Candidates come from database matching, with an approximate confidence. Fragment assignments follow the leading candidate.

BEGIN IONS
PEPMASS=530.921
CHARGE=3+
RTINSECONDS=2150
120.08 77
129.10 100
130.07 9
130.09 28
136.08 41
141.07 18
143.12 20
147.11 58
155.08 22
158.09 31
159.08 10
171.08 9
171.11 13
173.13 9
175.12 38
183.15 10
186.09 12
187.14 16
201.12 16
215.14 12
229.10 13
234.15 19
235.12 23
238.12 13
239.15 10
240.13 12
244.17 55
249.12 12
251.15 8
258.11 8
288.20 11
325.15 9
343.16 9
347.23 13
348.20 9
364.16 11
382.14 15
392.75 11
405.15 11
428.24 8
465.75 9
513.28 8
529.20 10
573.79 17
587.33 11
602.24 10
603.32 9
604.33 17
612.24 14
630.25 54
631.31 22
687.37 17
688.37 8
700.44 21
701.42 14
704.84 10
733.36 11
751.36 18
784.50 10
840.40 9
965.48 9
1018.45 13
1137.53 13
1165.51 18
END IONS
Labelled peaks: 147.11 y1 +K; 234.15 y2 +S; 347.23 y3 +I; 604.33 y5 +EQ; 751.36 y6 +M(ox); 382.14 b3 +DEH; 529.20 b4 +F; 630.25 b5 +T; 364.16 b6++ +P; 840.40 b7 +L; 129.10 y1-H2O; 130.09 y1-NH3; 733.36 y6-H2O; 612.24 b5-H2O; 405.15 int M(ox)EQ; 120.08 F immonium
Best candidate: DEHFTPLM(ox)EQISK
Confidence: 99%
Mods: oxidation on M8; Formula: C69H107N17O24S; Theoretical neutral mass: 1589.7396 Da; Share of listed intensity explained: 39%; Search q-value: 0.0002; Residues whose order the peaks leave open: D1-H3, E9-Q10

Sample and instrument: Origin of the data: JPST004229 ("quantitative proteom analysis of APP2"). The sample is from Arabidopsis thaliana. Digestion of the proteins employed trypsin. Instrument and fragmentation method: Orbitrap Exploris 480, HCD.